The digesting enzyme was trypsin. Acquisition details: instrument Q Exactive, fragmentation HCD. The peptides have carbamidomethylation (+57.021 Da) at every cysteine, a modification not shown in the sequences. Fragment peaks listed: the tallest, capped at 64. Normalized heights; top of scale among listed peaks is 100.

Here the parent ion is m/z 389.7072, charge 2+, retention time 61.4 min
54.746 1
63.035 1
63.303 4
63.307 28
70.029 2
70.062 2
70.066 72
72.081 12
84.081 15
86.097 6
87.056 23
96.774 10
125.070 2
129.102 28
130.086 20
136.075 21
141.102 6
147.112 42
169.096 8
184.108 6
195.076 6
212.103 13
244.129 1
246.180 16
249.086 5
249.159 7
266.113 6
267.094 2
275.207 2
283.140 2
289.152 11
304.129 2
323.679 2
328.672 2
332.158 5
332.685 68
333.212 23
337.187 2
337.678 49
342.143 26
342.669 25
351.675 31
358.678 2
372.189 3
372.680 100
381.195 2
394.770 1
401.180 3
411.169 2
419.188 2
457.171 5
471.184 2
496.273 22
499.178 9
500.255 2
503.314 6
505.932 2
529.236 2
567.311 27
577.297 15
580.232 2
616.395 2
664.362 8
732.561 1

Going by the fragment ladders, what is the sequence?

Precursor neutral mass is 777.400 Da (m/z 389.7072, charge state 2+).

y ions read from the C-terminal end; the starting point is water plus a proton (19.018):
y1 147.112: +128.094 = K
y2 246.180: +99.068 = V
y3 333.212: +87.032 = S
y4 496.273: +163.061 = Y
y5 567.311: +71.038 = A
y6 664.362: +97.051 = P
What is left from the last y ion to MH+: 114.05 = N

With a proton (1.007) as the starting point, the b ladder from the N-terminus reads:
b2 212.103: +211.096 = a gap that fits N + P (order open)
b3 283.140: +71.037 = A

The matched sequence, NPAYSVK, has a theoretical mass of 777.402 Da.

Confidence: almost certain, 99%
Ion assignments:
immonium P: 70.066
y6^2+: 332.685
y1: 147.112
y1-H2O: 129.102
y5: 567.311
y3: 333.212
a1: 87.056
y4: 496.273
immonium Y: 136.075
y1-NH3: 130.086
y2: 246.180
immonium K-NH3: 84.081
b2: 212.103
immonium V: 72.081
y6: 664.362
internal-PA: 169.096
b2-NH3: 195.076
internal-PA-CO: 141.102
b3-NH3: 266.113
a2: 184.108
internal-PAY: 332.158
internal-PAYS: 419.188
b3: 283.140
y6-H2O^2+: 323.679
precursor-NH3^2+: 381.195